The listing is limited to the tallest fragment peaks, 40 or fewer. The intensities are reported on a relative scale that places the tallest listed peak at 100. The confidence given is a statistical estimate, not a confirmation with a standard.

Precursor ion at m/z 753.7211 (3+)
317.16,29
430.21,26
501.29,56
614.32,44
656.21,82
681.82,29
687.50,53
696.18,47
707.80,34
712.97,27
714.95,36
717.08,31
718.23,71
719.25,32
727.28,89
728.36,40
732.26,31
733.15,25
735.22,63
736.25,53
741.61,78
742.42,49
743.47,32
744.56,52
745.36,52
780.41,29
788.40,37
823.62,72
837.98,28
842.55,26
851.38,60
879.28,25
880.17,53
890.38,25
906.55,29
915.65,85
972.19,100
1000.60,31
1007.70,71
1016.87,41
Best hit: VALETAC[Carbamidomethyl]PGTVSC[Carbamidomethyl]ADILALAAR (confidence 0.90)
Modifications: carbamidomethylation on C7 and carbamidomethylation on C13; Formula: C95H163N27O32S2; Calculated mass: 2258.1399 Da; Error: +0.7 ppm; Share of listed intensity explained: 39%; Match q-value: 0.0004; Precursor neutral mass: 2258.141 Da
Peak labels:
* 317.16 = y3
* 430.21 = y4
* 501.29 = y5
* 614.32 = y6
* 727.28 = y7 or b7-H2O
* 823.62 = b16^2
* 837.98 = y16^2
* 842.55 = y8
* 880.17 = b17^2
* 906.55 = b18-H2O^2
* 915.65 = b18^2
* 972.19 = b19^2
* 1000.60 = b10
* 1007.70 = b20^2

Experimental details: The digesting enzyme was trypsin. The fragments were produced by CID. Fragments were measured at unit resolution, so match them within 0.5 m/z.